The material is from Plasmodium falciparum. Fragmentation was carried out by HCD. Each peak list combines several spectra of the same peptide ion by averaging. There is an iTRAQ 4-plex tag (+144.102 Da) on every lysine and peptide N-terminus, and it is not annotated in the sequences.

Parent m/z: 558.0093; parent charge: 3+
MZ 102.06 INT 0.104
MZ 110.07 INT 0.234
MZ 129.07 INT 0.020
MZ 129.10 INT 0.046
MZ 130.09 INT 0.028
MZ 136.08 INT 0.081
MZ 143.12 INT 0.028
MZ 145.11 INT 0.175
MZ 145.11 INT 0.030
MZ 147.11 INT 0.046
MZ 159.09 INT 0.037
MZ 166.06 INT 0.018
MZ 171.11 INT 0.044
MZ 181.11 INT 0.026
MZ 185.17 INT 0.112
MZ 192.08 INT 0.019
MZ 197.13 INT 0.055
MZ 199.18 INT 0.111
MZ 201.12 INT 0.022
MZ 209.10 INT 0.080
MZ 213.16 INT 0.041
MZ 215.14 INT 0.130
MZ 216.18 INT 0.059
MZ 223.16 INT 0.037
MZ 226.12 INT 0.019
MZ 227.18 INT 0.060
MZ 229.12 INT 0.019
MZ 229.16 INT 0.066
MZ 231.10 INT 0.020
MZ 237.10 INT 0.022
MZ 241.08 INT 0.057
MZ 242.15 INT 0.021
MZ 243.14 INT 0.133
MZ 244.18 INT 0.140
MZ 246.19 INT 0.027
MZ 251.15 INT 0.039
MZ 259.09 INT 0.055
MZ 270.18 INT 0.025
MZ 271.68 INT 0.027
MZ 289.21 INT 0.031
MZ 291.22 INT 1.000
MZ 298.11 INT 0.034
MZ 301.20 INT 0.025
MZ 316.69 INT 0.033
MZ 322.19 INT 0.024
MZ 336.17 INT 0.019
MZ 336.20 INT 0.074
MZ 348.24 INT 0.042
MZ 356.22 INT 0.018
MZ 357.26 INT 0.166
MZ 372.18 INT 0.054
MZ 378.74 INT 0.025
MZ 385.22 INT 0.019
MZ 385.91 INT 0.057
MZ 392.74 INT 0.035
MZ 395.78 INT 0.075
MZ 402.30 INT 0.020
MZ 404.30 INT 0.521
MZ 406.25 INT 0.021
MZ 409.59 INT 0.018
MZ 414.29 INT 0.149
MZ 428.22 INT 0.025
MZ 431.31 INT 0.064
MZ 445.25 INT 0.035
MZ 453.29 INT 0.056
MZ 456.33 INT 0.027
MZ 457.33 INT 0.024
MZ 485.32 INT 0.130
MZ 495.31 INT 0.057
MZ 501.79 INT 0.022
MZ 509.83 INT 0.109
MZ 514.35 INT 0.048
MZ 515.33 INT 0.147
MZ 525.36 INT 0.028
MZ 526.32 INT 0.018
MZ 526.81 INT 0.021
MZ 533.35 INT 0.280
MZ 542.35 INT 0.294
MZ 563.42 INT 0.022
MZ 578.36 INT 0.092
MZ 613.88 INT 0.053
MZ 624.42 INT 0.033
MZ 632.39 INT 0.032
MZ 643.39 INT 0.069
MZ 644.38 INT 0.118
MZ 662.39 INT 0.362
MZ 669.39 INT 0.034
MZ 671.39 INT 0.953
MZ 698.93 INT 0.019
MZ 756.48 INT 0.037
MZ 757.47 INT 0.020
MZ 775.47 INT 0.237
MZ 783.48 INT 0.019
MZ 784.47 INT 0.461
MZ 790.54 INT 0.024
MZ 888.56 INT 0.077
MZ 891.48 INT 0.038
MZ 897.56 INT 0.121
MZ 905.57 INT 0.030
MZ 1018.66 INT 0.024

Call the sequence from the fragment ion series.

Charge 3+ and m/z 558.0093 put the neutral mass of the precursor at 1671.006 Da.

Here is the y series, read from the C-terminus and starting from water plus a proton (19.018):
y1 291.22: +272.20 = K(+144.10)
y2 404.30: +113.08 = L/I
y3 533.35: +129.05 = E
y4 662.39: +129.04 = E
y5 775.47: +113.08 = L/I
y6 888.56: +113.09 = L/I
Interval from the last y ion to the full peptide (MH+): 783.45 = an unassigned stretch

b ladder, starting at 1.007 for a proton, read from the N-terminus:
b1 244.18: +243.17 = V with the terminal +144.10
b2 357.26: +113.08 = L/I
b3 414.29: +57.03 = G
b4 542.35: +128.06 = Q
b5 671.39: +129.04 = E
b6 784.47: +113.08 = L/I
b7 897.56: +113.09 = L/I

Peptide matched to the spectrum: VIGQEIIIEEIK, computed mass 1671.006 Da. The mass differences alone cannot distinguish L from I.

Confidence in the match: 0.99
Ions assigned: [(291.22, "y1"), (404.30, "y2"), (533.35, "y3"), (662.39, "y4"), (775.47, "y5"), (888.56, "y6"), (244.18, "b1"), (357.26, "b2"), (414.29, "b3"), (542.35, "b4"), (671.39, "b5"), (784.47, "b6"), (897.56, "b7"), (515.33, "y3-H2O"), (644.38, "y4-H2O"), (757.47, "y5-H2O"), (216.18, "a1"), (514.35, "a4"), (643.39, "a5"), (756.48, "a6"), (143.12, "internal IG-CO"), (171.11, "internal IG"), (199.18, "internal II-CO"), (215.14, "internal EI-CO"), (227.18, "internal II"), (231.10, "internal EE-CO"), (241.08, "internal EE-H2O"), (243.14, "internal EI"), (259.09, "internal EE"), (356.22, "internal EII"), (372.18, "internal IEE"), (428.22, "internal IGQE"), (102.06, "imm(E)"), (145.11, "intact tag")]